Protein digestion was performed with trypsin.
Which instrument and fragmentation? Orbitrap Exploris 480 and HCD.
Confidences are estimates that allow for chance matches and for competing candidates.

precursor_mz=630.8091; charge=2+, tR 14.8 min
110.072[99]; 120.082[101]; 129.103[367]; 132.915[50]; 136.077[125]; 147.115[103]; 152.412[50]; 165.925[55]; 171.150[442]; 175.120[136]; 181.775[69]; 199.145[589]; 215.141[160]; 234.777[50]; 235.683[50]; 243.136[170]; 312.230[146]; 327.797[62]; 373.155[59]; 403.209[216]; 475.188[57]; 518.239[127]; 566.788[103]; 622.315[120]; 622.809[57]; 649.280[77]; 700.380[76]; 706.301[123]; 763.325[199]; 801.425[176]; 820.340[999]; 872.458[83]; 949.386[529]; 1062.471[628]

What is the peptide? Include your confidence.
VVLEGGGMDGNGR
Match confidence: 99%
Competing matches: none found

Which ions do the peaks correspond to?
{"171.150": "a2", "175.120": "y1", "199.145": "b2", "215.141": "internal LE-CO", "243.136": "internal LE", "312.230": "b3", "373.155": "y8-H2O++", "403.209": "y4", "475.188": "y10++", "518.239": "y5", "649.280": "y6", "706.301": "y7", "763.325": "y8", "820.340": "y9", "949.386": "y10", "1062.471": "y11"}

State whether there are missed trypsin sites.
No missed sites.

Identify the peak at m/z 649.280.
At m/z 649.280 the ion is y6, which denotes the last 6 residues (MDGNGR), charge 1+.

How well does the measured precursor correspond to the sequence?
The deviation from the calculated m/z of 630.8037 is +8.6 ppm.

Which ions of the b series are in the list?
b2 and b3.